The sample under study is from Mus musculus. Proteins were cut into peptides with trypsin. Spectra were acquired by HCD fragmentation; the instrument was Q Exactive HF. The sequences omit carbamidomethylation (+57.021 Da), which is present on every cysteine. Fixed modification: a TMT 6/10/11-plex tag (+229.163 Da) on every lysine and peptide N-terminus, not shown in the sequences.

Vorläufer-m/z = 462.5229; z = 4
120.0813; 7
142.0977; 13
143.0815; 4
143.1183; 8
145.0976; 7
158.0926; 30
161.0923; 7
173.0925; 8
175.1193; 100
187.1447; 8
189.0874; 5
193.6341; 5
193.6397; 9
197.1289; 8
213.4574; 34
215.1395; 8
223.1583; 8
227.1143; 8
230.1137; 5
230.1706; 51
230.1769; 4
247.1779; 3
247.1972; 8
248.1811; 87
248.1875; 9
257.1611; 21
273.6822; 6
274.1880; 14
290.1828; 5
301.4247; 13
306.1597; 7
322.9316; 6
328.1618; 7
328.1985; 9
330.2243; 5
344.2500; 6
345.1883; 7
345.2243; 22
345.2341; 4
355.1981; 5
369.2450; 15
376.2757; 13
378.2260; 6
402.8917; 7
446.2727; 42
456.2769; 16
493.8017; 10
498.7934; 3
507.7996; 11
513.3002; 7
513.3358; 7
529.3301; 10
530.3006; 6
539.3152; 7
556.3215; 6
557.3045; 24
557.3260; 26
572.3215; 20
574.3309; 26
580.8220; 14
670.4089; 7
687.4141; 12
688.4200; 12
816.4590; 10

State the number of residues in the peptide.
14 residues long.

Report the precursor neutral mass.
Neutral mass: 1846.062 Da; formula: (m/z − 1.00728) × 4.

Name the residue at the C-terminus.
Arginine, i.e. R.

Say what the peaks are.
175.1193	y1 +R
274.1880	y2 +V
345.2243	y3 +A
446.2727	y4 +T
574.3309	y5 +Q
687.4141	y6 +I
816.4590	y7 +E
530.3006	y9 2+ +SR
193.6397	b1 2+ +R
158.0926	y1-NH3
257.1611	y2-NH3
328.1985	y3-NH3
556.3215	y5-H2O
557.3045	y5-NH3
456.2769	b2-NH3
557.3260	b3-NH3
670.4089	b4-NH3
507.7996	b7-NH3 2+
572.3215	b8-NH3 2+
145.0976	int(TA-CO)
161.0923	int(ST-CO)
173.0925	int(TA)
187.1447	int(TI-CO)
189.0874	int(ST)
197.1289	int(TI-H2O)
215.1395	int(TI)
230.1137	int(QT)
345.1883	int(TSR)
230.1706	cleaved tag

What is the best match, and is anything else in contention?
RSTITSREIQTAVR
Reliability: 99%

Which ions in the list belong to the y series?
y1, y2, y3, y4, y5, y6, y7 and y9.

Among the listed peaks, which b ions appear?
b1.

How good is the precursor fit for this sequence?
+2.0 ppm, based on a calculated m/z of 462.5220.